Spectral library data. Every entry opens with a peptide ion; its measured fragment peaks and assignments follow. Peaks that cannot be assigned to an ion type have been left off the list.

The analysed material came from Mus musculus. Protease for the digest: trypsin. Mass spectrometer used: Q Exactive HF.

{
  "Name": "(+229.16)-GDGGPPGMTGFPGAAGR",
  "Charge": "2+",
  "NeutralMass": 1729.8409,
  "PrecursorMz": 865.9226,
  "mz": [402.219, 516.262, 230.170, 175.119, 459.240, 120.081, 857.416, 488.266, 856.916, 613.315, 287.192, 158.093, 112.087, 303.177, 286.152, 232.140, 215.114, 259.197, 143.081, 115.087],
  "intensity": [100, 81, 67, 35, 34, 33, 31, 27, 25, 24, 18, 18, 15, 12, 11, 10, 9, 9, 8, 8],
  "ion": ["b2", "b4", "whole tag", "y1", "b3", "Imm-F", "p-NH3^2+", "a4", "p-H2O^2+", "b5", "b1", "y1-NH3", "Imm-R-NH3", "y3", "y3-NH3", "y2", "y2-NH3", "a1", "internal AA", "internal AA-CO"]
}
P(correct): 90%

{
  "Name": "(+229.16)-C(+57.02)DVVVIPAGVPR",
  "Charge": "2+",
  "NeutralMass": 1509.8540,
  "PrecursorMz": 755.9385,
  "mz": [230.170, 505.228, 703.366, 802.435, 255.145, 604.297, 1006.643, 915.520, 175.119, 272.172, 596.352, 226.119, 362.206, 325.187, 907.574, 808.507, 169.097, 390.201, 709.439, 158.093, 112.088, 1121.671, 141.102, 579.326, 576.302, 675.370, 413.239, 314.171, 774.441],
  "intensity": [100, 61, 51, 50, 38, 34, 24, 22, 22, 21, 21, 21, 14, 13, 13, 12, 11, 11, 9, 8, 8, 8, 6, 6, 5, 5, 5, 5, 4],
  "ion": ["whole tag", "b2", "b4", "b5", "y2-NH3", "b3", "y10", "b6", "y1", "y2", "y6", "internal PAG", "a1", "internal PAGV", "y9", "y8", "internal PA", "b1", "y7", "y1-NH3", "Imm-R-NH3", "y11", "internal PA-CO", "y6-NH3", "a3", "a4", "internal DVVV", "internal DVV", "a5"]
}
P(correct): 99%

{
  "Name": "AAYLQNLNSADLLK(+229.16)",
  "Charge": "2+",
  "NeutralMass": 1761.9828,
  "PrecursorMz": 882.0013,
  "mz": [136.076, 376.276, 230.170, 602.445, 306.145, 489.360, 717.472, 875.540, 989.584, 249.160, 788.510, 242.150, 243.109, 356.193, 101.072, 228.135, 1102.669, 277.155, 972.558, 235.108, 1216.710, 391.234, 405.214, 143.082, 388.145, 419.230, 202.082, 200.140, 274.104, 348.192, 971.574, 207.113, 1199.689, 115.087],
  "intensity": [100, 52, 35, 32, 27, 23, 15, 12, 12, 11, 10, 8, 7, 7, 6, 6, 5, 5, 5, 4, 4, 3, 3, 3, 3, 3, 3, 3, 2, 2, 2, 2, 2, 2],
  "ion": ["Imm-Y", "y1", "whole tag", "y3", "b3", "y2", "y4", "y6", "y7", "internal YL-CO", "y5", "internal LQ", "internal QN", "internal LQN", "Imm-Q", "internal NL", "y8", "internal YL", "y7-NH3", "internal AY", "y9", "a4", "internal YLQ", "b2", "internal NSAD", "b4", "internal NS", "internal NL-CO", "internal SAD", "internal AYL", "y7-H2O", "internal AY-CO", "y9-NH3", "a2"]
}
P(correct): 99%